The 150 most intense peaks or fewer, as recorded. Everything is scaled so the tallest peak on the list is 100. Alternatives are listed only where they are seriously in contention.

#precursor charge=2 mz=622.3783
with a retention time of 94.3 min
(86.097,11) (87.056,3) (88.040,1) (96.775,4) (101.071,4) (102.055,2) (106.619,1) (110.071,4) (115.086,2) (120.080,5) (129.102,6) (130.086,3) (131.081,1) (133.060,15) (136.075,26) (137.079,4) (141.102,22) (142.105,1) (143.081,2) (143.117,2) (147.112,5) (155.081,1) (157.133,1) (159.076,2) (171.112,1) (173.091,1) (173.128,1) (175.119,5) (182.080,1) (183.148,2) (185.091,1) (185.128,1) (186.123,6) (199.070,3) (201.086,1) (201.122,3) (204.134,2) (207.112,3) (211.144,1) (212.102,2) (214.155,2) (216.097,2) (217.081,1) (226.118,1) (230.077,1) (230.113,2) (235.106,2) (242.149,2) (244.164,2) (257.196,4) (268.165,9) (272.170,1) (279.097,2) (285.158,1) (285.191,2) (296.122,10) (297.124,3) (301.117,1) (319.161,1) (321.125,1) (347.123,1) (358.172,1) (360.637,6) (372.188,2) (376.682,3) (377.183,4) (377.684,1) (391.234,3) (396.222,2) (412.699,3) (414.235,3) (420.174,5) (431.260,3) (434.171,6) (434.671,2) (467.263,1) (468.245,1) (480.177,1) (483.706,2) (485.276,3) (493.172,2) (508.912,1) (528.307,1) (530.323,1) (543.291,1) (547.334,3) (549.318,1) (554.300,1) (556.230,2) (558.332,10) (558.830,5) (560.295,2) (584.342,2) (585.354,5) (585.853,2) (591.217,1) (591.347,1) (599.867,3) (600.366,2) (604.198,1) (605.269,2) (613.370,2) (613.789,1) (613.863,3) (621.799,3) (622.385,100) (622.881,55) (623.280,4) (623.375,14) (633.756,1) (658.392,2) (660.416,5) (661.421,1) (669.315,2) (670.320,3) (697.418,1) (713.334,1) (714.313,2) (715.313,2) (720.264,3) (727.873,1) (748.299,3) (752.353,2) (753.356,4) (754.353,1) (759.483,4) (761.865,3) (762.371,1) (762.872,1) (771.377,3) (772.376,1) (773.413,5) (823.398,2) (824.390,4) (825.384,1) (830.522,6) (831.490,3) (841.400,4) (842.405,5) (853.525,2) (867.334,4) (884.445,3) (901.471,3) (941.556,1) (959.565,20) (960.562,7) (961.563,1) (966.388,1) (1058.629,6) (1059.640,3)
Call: K[+57.0215]VEAIVRPFK
Chance of being right: 65%
Alternatives: [+57.0215]-KVEAIVRPFK, probability 20%
Ions assigned (top candidate):
ion	m/z
Imm-L/I	86.097
Imm-E	102.055
Imm-F	120.080
y1-H2O	129.102
y1-NH3	130.086
y1	147.112
a2	257.196
b2-NH3	268.165
b2	285.191
y3	391.234
b3-H2O	396.222
b3	414.235
b4-H2O	467.263
b4-NH3	468.245
b4	485.276
y4	547.334
b9++	549.318
precursor-H2O++	613.370
precursor-NH3++	613.863
b6	697.418
y6	759.483
y7	830.522
b7	853.525
y8-H2O	941.556
y8	959.565
y8 M+1	960.562
y8 M+2	961.563
y9	1058.629
y9 M+1	1059.640

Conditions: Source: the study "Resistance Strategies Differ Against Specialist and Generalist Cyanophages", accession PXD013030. Recorded for this sample: organism: Synechococcus; treatment: cyanophage infection. Protease: trypsin. Spectra from Q Exactive, fragmentation method HCD.